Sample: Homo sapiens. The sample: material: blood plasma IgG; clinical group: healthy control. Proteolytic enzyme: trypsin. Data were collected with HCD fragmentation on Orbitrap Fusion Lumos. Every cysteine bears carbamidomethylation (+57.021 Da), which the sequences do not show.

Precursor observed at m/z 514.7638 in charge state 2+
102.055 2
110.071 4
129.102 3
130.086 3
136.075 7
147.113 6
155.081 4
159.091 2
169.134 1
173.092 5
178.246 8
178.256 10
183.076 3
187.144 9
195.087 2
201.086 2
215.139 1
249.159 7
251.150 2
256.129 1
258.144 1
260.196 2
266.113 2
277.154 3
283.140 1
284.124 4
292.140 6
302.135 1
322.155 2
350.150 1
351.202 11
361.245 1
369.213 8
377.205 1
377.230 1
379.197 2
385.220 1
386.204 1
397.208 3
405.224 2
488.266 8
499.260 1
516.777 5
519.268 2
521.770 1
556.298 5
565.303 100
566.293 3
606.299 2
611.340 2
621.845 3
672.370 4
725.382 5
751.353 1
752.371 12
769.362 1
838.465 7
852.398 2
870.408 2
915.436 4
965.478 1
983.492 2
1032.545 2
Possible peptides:
  IYWYQQK, 0.40
  LYWYQQK, 0.40
I/L variants: identical fragment masses.
Measured neutral mass: 1027.513 Da
Interpreted peaks (first sequence): y_1 = 147.113, y_4 = 566.293, y_5 = 752.371, y_6 = 915.436, b_2 = 277.154, y_1-H2O = 129.102, y_1-NH3 = 130.086, y_2-NH3 = 258.144, y_3-H2O = 385.220, y_3-NH3 = 386.204, a_2 = 249.159, immonium Y = 136.075, immonium W = 159.091